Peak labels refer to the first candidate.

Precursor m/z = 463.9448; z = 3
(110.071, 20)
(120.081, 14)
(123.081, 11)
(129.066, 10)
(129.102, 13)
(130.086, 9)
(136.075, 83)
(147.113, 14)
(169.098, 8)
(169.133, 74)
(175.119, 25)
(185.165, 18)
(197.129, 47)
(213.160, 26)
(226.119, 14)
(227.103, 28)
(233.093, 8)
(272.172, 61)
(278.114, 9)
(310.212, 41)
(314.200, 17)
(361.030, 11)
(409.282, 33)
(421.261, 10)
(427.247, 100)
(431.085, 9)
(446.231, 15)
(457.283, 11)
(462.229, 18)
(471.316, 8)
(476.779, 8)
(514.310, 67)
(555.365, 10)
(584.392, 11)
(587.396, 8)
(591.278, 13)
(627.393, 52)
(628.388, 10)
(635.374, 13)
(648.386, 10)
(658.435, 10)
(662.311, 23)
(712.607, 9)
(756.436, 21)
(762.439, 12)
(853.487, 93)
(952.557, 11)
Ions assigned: 175.119 y1 | 272.172 y2 | 457.283 y3 | 514.310 y4 | 627.393 y5 | 314.200 y5^2 | 756.436 y6 | 853.487 y7 | 427.247 y7^2 | 952.557 y8 | 476.779 y8^2 | 421.261 y11^3 | 129.066 b2 | 226.119 b3 | 169.098 AP internal | 169.133 PV-CO internal | 185.165 VI-CO internal | 197.129 PV internal | 213.160 VI internal | 227.103 PE internal | 310.212 PVI internal | 409.282 PVIV internal | 635.374 PVIVPE internal
Putative peptide: GAPVIVPELGK(cam)PR
Confidence in the match: 0.90
Modified residues: carbamidomethylation on K11; Chemical formula: C63H108N18O17; Monoisotopic mass: 1388.8140 Da; Precursor mass error: -1.0 ppm; Share of listed intensity explained: 69%; Bond coverage: 10 of 12; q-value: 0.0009; Precursor neutral mass: 1388.813 Da; Order taken from the database: G1-A2, V4-I5

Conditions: The peptides come from proteins digested with trypsin. Peptide fragmentation: HCD.